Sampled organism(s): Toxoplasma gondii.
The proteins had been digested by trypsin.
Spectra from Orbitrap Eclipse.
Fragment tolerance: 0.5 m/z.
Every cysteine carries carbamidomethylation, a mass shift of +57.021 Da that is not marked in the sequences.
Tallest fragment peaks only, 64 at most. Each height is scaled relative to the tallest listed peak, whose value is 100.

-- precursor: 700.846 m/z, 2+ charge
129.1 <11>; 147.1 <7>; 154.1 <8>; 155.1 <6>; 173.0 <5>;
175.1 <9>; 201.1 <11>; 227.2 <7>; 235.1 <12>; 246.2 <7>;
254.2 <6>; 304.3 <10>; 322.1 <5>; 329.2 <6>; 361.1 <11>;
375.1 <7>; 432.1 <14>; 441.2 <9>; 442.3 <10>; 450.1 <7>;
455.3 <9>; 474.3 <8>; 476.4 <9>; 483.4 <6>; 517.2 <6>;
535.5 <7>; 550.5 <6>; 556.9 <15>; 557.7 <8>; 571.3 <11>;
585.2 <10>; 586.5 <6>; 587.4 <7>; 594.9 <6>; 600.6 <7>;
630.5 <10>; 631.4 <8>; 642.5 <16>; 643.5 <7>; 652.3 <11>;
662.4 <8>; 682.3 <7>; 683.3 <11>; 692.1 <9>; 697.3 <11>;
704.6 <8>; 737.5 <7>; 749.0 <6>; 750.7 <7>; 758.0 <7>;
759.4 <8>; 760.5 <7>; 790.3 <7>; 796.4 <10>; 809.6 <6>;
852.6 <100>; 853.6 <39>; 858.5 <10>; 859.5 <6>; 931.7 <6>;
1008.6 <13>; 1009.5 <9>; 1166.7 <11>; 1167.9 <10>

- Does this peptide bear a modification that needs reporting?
  Yes. What should be reported: oxidation on M2.

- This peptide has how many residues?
  14 residues long.

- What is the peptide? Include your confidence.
  SM[Oxidation]SAGVPLPGESPR [confident]

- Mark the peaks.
  y1+ +R: 175.1
y6+: 642.5
y8+ +PL: 852.6
y9++ +V: 476.4
y10+ +G: 1008.6
y12+ +SA: 1166.7
b2+ +SM[Oxidation]: 235.1
b3+ +S: 322.1
b5+ +AG: 450.1
b8+ +VPL: 759.4
y2-H2O+: 254.2
y7-H2O+: 737.5
b3-H2O+: 304.3
b4-H2O+: 375.1
b5-H2O+: 432.1
parent-H2O++: 692.1
y6+ isotope: 643.5
y8+ isotope: 853.6
y10+ isotope: 1009.5
y12+ isotope: 1167.9